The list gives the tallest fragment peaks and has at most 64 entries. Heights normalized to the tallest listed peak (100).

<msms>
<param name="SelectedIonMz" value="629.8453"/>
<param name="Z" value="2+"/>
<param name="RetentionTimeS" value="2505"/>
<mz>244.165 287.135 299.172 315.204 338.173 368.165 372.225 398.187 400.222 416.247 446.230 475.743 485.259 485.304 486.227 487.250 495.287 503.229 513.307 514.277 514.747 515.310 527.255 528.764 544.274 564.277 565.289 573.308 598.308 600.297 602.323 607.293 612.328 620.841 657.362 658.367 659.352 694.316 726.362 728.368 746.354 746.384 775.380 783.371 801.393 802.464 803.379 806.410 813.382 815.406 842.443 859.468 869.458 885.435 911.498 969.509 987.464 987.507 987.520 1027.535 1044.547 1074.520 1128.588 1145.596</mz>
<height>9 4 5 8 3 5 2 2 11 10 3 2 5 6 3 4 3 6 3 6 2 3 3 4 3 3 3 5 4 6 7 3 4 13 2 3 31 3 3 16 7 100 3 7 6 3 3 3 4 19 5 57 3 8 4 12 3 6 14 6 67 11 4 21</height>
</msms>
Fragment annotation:
y(2): 244.165
internal-TGQ: 287.135
internal-GQL: 299.172
y(3): 315.204
a(4): 372.225
b(4): 400.222
y(4): 416.247
y(9)-H2O^2+: 485.259
b(5)-H2O: 495.287
b(5): 513.307
y(11)^2+: 573.308
y(5): 602.323
p-H2O^2+: 620.841
b(7): 657.362
y(6): 659.352
y(7)-H2O: 728.368
y(7): 746.384
y(8)-NH3: 842.443
y(8): 859.468
y(9)-H2O: 969.509
y(9): 987.520
y(10)-NH3: 1027.535
y(10): 1044.547
y(11)-NH3: 1128.588
y(11): 1145.596
Hits:
* LTGQLSGWTAPK [99%]
PTMs: none; Molecular formula: C57H91N15O17; Mass error: +3.4 ppm; Explained intensity: 71%; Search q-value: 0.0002; From protein: Aconitate hydratase, mitochondrial (XAT740_LOCUS40184, A0A815TWB9)

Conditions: Species: Adineta vaga. Recorded for this sample: material: whole animal soluble protein extract. Proteolysis was carried out with trypsin. Acquisition instrument: timsTOF Pro.